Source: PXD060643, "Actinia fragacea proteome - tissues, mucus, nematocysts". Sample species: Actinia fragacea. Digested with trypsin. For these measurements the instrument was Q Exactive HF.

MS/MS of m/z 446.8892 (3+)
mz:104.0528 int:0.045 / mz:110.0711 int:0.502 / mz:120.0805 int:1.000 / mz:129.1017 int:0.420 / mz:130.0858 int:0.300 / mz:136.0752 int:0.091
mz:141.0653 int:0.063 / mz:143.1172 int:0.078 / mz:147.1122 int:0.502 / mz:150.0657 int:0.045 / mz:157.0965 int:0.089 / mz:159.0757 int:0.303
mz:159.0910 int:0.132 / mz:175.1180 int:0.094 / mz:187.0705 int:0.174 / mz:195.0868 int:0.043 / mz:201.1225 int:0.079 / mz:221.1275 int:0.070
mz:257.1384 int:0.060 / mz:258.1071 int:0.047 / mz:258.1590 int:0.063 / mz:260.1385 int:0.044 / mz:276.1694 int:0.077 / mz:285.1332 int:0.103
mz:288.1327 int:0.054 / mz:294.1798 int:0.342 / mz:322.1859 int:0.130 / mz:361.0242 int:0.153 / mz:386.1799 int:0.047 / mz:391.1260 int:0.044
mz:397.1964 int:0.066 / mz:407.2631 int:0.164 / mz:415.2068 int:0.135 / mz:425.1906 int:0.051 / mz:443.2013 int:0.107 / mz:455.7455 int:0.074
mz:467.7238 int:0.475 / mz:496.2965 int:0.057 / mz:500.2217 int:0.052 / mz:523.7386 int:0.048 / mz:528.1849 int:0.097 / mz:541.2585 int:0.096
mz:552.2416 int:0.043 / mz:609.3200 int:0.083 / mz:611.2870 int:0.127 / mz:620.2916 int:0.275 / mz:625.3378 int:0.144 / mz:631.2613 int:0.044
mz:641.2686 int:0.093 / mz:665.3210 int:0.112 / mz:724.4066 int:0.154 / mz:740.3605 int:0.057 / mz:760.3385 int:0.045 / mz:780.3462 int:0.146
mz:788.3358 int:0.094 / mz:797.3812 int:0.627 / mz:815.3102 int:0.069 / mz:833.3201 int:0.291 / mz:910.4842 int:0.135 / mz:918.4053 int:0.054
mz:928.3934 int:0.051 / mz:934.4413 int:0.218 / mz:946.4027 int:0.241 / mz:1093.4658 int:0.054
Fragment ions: 120.0805 (immonium F), 797.3812 (y7), 147.1122 (y1), 110.0711 (immonium H), 467.7238 (y8^2+), 129.1017 (a2), 294.1798 (y2), 159.0757 (internal GT), 130.0858 (y1-NH3), 620.2916 (y11^2+), 934.4413 (y8), 407.2631 (y3), 611.2870 (y11-H2O^2+), 443.2013 (internal GTFH), 285.1332 (internal FH), 541.2585 (y9^2+), 157.0965 (b2), 609.3200 (y5), 276.1694 (y2-H2O), 141.0653 (internal GT-H2O), 257.1384 (internal FH-CO), 740.3605 (y6), 386.1799 (internal TFH), 104.0528 (immonium M), 391.1260 (internal GMSD), 195.0868 (internal HG)
Candidates: {"VGTFHGMSDLFK": "high, 99%"}
Molecular formula: C61H91N15O17S
Intensity explained: 63%
Bond coverage: 10 of 11
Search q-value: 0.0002
Protein match: Guanylate cyclase (LOC116296150, A0A6P8HXB2)
Protein positions: 162-173
Neutral mass: 1337.646 Da
Order not fixed by the main ion series: S8-D9